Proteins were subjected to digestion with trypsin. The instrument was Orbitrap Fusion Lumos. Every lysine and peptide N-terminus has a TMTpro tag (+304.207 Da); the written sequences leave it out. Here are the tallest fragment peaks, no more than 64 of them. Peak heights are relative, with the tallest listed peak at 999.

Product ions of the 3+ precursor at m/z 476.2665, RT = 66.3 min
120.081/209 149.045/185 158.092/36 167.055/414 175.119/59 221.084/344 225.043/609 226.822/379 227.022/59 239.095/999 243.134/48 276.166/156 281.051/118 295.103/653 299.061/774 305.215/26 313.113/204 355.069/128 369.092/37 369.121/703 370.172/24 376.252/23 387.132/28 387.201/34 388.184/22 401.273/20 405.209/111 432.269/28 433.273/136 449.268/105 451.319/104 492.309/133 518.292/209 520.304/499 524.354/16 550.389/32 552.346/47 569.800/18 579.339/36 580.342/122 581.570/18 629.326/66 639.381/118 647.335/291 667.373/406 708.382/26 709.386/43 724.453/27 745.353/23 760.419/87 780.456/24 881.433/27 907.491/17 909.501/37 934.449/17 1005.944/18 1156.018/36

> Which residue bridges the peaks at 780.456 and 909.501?
The interval measures 129.045 and matches glutamate (E), residue mass 129.043.

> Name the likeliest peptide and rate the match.
- SGAFLEIETR (confidence 99%)

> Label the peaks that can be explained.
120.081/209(imm F) 149.045/185(unassigned) 158.092/36(y1-NH3) 167.055/414(unassigned) 175.119/59(y1) 221.084/344(unassigned) 225.043/609(unassigned) 226.822/379(unassigned) 227.022/59(unassigned) 239.095/999(unassigned) 243.134/48(unassigned) 276.166/156(y2) 281.051/118(unassigned) 295.103/653(unassigned) 299.061/774(unassigned) 305.215/26(tag ion) 313.113/204(unassigned) 355.069/128(unassigned) 369.092/37(unassigned) 369.121/703(unassigned) 370.172/24(unassigned) 376.252/23(unassigned) 387.132/28(unassigned) 387.201/34(y3-H2O) 388.184/22(y3-NH3) 401.273/20(unassigned) 405.209/111(y3) 432.269/28(unassigned) 433.273/136(unassigned) 449.268/105(b2) 451.319/104(unassigned) 492.309/133(a3) 518.292/209(y4) 520.304/499(b3) 524.354/16(unassigned) 550.389/32(unassigned) 552.346/47(unassigned) 569.800/18(unassigned) 579.339/36(unassigned) 580.342/122(unassigned) 581.570/18(unassigned) 629.326/66(y5-H2O) 639.381/118(a4) 647.335/291(y5) 667.373/406(b4) 708.382/26(unassigned) 709.386/43(unassigned) 724.453/27(unassigned) 745.353/23(unassigned) 760.419/87(y6) 780.456/24(b5) 881.433/27(unassigned) 907.491/17(y7) 909.501/37(b6) 934.449/17(unassigned) 1005.944/18(unassigned) 1156.018/36(unassigned)

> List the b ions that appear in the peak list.
b2, b3, b4, b5 and b6.

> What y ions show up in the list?
y1, y2, y3, y4, y5, y6 and y7.

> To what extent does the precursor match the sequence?
The mass error is -0.8 ppm, as the calculated m/z is 476.2669.

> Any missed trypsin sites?
Missed sites: 0.